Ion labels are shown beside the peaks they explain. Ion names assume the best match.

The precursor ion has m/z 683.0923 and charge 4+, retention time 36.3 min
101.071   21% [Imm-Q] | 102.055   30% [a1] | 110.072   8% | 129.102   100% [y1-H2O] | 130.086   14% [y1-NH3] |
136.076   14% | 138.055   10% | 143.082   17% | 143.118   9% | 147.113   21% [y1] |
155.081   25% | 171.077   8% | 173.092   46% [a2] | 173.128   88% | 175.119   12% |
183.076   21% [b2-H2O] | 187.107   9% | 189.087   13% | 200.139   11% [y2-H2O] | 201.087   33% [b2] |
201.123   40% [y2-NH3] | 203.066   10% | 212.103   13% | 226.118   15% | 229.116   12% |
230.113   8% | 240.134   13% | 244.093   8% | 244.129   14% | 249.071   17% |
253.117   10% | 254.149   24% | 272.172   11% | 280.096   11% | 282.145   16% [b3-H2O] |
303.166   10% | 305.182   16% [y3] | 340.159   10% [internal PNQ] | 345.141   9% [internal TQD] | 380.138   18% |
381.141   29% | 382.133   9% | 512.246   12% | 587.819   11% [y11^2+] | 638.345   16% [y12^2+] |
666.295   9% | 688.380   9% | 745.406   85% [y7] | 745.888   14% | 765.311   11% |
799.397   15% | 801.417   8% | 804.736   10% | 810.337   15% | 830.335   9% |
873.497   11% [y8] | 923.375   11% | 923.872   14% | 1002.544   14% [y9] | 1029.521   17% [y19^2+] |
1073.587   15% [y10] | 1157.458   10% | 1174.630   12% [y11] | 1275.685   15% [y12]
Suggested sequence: EAVEDKPNQTQDVTTAEKPTLESAK
Conf.: 0.90
Modified residues: none
Explained intensity: 50%
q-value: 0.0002
Taxon: Drosophila melanogaster

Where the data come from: This sample is of Drosophila melanogaster origin. Peptides were generated by digestion with trypsin. Fragmentation by HCD; spectra measured on Q Exactive.